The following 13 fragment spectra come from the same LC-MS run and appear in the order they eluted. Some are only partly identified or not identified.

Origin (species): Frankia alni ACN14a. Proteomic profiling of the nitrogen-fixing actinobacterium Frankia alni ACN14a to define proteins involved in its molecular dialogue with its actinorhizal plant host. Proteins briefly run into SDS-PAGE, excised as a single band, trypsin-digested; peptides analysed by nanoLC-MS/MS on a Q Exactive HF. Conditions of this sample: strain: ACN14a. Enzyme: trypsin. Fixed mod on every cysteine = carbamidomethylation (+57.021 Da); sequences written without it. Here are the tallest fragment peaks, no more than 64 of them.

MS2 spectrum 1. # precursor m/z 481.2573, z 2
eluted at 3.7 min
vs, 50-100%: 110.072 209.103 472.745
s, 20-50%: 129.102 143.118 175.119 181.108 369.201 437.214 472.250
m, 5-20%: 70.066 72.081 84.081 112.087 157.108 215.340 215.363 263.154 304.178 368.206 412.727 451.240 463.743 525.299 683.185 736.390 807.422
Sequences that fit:
- HALDRHGR (0.85)
- something unlisted (0.15)
Modified residues: none
Mass error: -0.2 ppm
Intensity explained: 80%
Protein: Oxidoreductase short-chain type dehydrogenase/reductase (FRAAL4633, Q0RGW1)
Protein's organism: Frankia alni
Assigned peaks: 110.07 is imm H, 112.09 is imm R-NH3, 157.11 is y1-H2O, 175.12 is y1, 181.11 is a2, 209.10 is b2, 263.15 is y4++, 304.18 is b3-H2O, 368.21 is y6-H2O++, 369.20 is y3, 412.73 is y7++, 437.21 is b4, 472.25 is precursor-H2O++, 472.75 is precursor-NH3++, 525.30 is y4, 736.39 is y6-NH3, 807.42 is y7-NH3

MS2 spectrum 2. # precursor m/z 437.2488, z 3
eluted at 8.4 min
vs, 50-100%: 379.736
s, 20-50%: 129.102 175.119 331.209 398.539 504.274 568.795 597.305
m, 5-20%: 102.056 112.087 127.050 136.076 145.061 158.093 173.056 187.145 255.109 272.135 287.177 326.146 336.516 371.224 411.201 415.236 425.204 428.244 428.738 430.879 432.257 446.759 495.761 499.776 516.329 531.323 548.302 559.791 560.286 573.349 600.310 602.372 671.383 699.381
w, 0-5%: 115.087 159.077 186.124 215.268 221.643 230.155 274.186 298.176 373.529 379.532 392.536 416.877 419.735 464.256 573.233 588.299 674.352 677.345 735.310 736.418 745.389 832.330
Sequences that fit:
- TLPAAGHPRPHR (0.70)
- something unlisted (0.30)
Assigned peaks: 112.09 is imm R-NH3, 158.09 is y1-NH3, 175.12 is y1, 187.15 is a2, 428.74 is y7++, 464.26 is y8++, 499.78 is b10++, 548.30 is y10++, 559.79 is b11-NH3++

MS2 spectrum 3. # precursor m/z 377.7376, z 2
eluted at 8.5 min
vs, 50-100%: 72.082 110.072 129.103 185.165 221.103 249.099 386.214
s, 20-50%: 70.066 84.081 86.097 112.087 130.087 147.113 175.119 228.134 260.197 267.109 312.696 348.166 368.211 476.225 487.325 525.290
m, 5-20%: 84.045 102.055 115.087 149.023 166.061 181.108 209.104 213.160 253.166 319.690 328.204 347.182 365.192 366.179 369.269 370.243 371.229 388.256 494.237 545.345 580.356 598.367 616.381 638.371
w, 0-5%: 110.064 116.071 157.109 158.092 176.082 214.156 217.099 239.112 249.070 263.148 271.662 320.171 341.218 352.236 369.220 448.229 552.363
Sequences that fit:
- VLRPGGR (0.35)
- RGIPGVR (0.10)
- something unlisted (0.55)
Assigned peaks, taking the likeliest candidate: 70.07 is imm P, 72.08 is imm V, 86.10 is imm L/I, 112.09 is imm R-NH3, 157.11 is y1-H2O, 158.09 is y1-NH3, 175.12 is y1, 185.17 is a2, 213.16 is b2, 253.17 is b5-H2O++, 263.15 is y5-NH3++, 271.66 is y5++, 319.69 is y6-NH3++, 328.20 is y6++, 352.24 is b3-NH3, 369.22 is precursor-NH3++, 386.21 is y4, 525.29 is y5-NH3, 552.36 is a6, 580.36 is b6, 638.37 is y6-NH3

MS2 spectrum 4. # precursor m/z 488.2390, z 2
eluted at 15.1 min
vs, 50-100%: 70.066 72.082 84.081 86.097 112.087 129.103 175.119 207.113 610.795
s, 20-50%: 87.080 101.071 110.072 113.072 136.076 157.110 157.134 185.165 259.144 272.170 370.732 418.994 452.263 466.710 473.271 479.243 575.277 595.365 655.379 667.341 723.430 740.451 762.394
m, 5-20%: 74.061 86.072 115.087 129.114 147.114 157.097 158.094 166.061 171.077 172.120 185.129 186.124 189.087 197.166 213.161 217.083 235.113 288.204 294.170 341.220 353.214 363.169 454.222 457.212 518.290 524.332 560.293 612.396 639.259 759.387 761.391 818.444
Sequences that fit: no confident match

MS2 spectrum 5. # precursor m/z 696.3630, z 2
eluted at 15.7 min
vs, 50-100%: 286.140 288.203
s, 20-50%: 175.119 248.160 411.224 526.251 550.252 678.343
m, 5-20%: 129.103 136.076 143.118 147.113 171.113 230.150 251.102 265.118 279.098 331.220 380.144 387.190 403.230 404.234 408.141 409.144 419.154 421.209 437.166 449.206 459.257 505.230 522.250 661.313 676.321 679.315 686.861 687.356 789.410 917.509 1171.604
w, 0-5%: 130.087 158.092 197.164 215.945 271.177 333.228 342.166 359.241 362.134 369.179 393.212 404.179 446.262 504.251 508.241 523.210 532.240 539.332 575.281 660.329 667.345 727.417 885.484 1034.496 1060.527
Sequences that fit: none found

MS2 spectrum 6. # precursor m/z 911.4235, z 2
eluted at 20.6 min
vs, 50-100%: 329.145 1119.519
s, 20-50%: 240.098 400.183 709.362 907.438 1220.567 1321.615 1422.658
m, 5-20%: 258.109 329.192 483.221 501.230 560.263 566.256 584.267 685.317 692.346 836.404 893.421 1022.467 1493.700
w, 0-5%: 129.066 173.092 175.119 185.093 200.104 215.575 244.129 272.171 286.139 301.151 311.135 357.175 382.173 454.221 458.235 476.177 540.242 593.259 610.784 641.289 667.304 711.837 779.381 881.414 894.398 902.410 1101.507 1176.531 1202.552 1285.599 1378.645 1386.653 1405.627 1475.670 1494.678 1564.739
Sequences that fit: unknown

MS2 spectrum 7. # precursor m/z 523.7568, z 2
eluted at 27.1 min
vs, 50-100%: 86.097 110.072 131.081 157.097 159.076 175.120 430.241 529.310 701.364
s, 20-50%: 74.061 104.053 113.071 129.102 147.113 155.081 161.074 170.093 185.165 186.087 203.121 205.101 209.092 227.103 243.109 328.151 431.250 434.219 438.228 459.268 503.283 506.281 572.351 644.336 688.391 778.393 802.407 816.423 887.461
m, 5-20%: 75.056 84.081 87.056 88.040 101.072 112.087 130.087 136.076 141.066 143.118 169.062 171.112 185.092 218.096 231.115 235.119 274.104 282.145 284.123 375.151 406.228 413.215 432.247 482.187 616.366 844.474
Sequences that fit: no reliable match

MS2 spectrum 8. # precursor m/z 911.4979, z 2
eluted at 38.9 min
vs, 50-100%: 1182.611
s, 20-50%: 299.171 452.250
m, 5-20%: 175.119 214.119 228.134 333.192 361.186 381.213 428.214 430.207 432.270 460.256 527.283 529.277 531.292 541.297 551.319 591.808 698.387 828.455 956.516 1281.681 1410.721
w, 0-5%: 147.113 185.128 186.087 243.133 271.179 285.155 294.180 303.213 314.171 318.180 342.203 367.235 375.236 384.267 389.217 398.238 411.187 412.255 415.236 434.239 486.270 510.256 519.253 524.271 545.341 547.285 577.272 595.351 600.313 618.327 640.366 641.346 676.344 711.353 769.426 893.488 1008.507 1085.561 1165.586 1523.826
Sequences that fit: unassigned
A peptide near this m/z would explain some peaks: INAIEVPEGAGPELEKR (2+), giving 175.12 is y1, 228.13 is b2, 299.17 is b3, 303.21 is y2, 412.26 is b4, 541.30 is b5, 545.34 is y4, 640.37 is b6, 828.46 is y7, 956.52 is y9, 1085.56 is y10, 1182.61 is y11, 1281.68 is y12, 1410.72 is y13

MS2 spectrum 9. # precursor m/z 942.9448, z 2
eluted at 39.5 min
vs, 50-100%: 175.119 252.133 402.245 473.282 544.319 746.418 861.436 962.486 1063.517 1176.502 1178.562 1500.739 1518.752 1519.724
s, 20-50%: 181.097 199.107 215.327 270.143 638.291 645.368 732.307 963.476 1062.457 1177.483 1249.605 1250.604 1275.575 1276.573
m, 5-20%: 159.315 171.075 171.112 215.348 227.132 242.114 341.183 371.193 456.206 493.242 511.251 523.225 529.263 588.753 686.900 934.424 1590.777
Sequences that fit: not identified

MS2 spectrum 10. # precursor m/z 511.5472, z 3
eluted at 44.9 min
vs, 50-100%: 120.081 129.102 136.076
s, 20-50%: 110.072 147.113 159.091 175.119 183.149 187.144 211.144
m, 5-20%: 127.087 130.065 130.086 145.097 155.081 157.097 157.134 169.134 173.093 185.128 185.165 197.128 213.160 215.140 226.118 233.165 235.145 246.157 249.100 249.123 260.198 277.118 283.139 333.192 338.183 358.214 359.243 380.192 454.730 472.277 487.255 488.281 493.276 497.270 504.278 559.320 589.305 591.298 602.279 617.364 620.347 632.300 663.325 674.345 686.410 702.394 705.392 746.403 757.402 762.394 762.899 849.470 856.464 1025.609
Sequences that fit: no confident match

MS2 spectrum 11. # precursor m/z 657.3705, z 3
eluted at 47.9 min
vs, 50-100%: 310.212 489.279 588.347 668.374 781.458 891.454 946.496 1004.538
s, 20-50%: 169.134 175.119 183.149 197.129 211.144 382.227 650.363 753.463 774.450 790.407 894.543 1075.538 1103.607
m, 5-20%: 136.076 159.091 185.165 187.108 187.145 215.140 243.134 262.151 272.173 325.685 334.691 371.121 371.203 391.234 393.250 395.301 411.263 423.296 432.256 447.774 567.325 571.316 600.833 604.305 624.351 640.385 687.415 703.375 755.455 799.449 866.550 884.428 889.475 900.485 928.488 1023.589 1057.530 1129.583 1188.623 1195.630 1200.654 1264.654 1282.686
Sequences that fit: no confident match

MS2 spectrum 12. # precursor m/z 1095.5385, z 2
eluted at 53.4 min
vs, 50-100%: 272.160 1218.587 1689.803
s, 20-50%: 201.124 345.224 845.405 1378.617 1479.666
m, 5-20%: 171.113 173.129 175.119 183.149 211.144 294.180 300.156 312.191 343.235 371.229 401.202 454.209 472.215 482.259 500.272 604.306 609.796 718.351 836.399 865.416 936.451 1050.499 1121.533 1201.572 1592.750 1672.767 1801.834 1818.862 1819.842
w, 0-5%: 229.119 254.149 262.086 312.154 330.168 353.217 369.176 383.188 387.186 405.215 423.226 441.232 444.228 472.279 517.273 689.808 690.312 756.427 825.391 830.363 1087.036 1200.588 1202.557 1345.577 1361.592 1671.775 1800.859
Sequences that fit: unassigned

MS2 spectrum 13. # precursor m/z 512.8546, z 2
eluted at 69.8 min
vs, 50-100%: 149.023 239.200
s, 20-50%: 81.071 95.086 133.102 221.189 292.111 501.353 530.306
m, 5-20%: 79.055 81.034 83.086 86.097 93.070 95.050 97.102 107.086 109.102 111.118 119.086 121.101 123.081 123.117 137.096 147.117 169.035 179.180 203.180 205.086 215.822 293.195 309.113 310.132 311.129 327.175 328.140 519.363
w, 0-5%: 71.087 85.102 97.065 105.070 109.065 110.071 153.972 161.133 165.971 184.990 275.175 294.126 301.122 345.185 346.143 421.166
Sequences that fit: no peptide assigned